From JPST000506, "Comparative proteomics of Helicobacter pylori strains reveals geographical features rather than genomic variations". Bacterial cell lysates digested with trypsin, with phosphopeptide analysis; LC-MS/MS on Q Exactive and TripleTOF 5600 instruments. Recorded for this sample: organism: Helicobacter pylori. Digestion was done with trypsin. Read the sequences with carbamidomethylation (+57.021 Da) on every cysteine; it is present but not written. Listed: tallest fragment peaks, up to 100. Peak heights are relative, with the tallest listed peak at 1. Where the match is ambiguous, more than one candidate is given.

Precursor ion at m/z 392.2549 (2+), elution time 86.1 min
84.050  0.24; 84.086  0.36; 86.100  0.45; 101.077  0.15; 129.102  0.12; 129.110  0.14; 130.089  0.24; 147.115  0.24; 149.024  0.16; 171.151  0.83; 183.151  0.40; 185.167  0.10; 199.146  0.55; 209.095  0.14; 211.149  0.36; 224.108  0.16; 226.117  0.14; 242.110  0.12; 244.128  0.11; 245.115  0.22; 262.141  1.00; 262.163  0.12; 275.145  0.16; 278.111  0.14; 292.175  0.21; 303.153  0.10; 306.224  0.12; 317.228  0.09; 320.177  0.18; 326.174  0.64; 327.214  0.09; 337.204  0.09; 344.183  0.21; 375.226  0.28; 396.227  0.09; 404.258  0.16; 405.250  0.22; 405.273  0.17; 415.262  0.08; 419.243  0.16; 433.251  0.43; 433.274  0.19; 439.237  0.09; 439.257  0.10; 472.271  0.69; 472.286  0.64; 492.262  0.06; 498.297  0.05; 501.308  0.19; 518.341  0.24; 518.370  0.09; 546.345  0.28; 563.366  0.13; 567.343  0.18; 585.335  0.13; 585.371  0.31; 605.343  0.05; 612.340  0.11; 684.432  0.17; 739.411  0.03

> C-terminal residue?
K, that is, lysine.

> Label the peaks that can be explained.
129.102: y1-H2O
130.089: y1-NH3
147.115: y1
171.151: a2
199.146: b2
244.128: y2-H2O
245.115: y2-NH3
262.141: y2
326.174: int. PLD
375.226: y3
439.257: int. LPLD
472.271: y4
567.343: y5-H2O
585.371: y5
684.432: y6

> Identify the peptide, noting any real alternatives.
- VVLPLDK (confident)